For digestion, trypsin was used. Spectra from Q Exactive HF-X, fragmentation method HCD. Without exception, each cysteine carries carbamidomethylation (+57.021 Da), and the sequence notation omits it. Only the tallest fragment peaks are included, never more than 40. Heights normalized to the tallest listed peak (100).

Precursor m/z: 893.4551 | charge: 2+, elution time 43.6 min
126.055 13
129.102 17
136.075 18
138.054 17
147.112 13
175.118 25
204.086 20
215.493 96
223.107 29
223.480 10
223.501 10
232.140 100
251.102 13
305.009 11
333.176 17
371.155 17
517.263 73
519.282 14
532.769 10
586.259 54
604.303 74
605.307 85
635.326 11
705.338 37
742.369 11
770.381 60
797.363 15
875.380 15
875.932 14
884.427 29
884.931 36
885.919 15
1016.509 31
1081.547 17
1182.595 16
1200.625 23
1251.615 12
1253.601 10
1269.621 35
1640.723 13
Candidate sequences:
#1 RAGEGDLAPTITSPSGEK (90%)
Explained intensity: 50%; Bonds covered: 7 of 17; Residues whose order the peaks leave open: R1-D6, L7-A8, P9-I11, P14-S15, G16-E17
What each peak is:
129.102 → y1-H2O
147.112 → y1
333.176 → y3
371.155 → int(PSGE)
517.263 → y5
532.769 → b11-NH3 2+
586.259 → b6
604.303 → y6
635.326 → b13 2+
705.338 → y7
742.369 → y15-H2O 2+
770.381 → b8
884.931 → p-NH3 2+
1016.509 → y10
1081.547 → b11
1182.595 → b12
1200.625 → y12
1251.615 → b13-H2O
1269.621 → b13